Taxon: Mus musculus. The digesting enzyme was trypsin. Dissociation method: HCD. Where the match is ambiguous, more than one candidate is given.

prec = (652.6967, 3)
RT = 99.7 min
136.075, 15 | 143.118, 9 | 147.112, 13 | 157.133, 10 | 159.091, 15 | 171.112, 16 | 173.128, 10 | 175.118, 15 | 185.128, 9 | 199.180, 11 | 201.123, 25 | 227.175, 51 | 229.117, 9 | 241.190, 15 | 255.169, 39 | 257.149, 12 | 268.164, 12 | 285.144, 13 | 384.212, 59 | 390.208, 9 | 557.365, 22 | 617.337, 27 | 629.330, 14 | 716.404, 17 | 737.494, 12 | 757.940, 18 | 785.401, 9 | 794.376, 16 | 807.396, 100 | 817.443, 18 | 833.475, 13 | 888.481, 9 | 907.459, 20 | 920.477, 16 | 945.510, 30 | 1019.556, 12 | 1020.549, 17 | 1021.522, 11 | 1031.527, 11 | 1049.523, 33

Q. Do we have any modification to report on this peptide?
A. No.

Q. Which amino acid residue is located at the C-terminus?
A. Arginine (R)

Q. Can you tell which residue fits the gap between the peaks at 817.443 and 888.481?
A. Observed 71.038, residue mass 71.037, matched to alanine (A).

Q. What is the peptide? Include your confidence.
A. VAVIDTEGLLGATVNLSQR - very high

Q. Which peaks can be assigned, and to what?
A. 143.12 a2 | 171.11 b2 | 175.12 y1 | 390.21 y3 | 617.34 y5 | 716.40 y6 | 785.40 b8 | 817.44 y7 | 888.48 y8 | 920.48 y18-17^2 | 945.51 y9

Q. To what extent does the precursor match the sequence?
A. The error is -0.2 ppm, given a calculated m/z of 652.6969.

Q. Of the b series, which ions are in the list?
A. b2 and b8.

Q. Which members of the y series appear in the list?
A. y1, y3, y5, y6, y7, y8 and y9.

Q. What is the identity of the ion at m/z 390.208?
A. m/z 390.208 is y3: the last 3 residues (SQR), charge 1+.